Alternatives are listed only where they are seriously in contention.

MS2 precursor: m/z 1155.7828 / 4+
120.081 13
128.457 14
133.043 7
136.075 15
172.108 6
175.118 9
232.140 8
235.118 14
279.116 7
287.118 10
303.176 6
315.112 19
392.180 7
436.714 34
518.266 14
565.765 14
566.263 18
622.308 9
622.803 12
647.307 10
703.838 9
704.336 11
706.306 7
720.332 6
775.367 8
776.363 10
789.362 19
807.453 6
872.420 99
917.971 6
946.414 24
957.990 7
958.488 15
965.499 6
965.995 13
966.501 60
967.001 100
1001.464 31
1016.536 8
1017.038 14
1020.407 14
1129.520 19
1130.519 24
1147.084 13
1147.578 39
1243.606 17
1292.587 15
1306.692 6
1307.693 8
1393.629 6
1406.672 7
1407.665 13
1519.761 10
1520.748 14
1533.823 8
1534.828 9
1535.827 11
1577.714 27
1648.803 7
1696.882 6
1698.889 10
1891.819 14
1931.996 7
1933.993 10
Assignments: 175.118 -> y1; 303.176 -> y2; 518.266 -> y4; 647.307 -> y5; 775.367 -> y6; 872.420 -> y7; 436.714 -> y7++; 1129.520 -> y9; 1292.587 -> y10; 1393.629 -> y11; 1577.714 -> y13; 789.362 -> y13++; 1891.819 -> y16; 946.414 -> y16++; 776.363 -> b7; 1130.519 -> b10; 565.765 -> b10++; 1243.606 -> b11; 622.308 -> b11++; 1406.672 -> b12; 703.838 -> b12++; 1519.761 -> b13; 315.112 -> int(PGC[+57.0215]); 706.306 -> int(PSTYQE); 120.081 -> immonium F; 133.043 -> immonium C(cam); 136.075 -> immonium Y; 566.263 -> b10++ M+1; 704.336 -> b12++ M+1
Best candidate: RPSYTNGPQEIYIQQGN[+0.9840]GIFGM[+15.9949]IFPGC[+57.0215]PSTYQEPQESQQR (30%); else RPSYTNGPQEIYIQ[+0.9840]QGNGIFGM[+15.9949]IFPGC[+57.0215]PSTYQEPQESQQR (10%); else something unlisted (60%)
Observed mass: 4619.102 Da

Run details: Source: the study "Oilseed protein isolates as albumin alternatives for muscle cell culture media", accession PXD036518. Sample details: organism: Glycine max; material: soybean protein isolate; extract: alkaline extraction, acid precipitation, soluble at pH 7.2, ultrafiltration 3 kDa. Proteins were cut into peptides with trypsin. Instrument and fragmentation method: Orbitrap Exploris 480, HCD.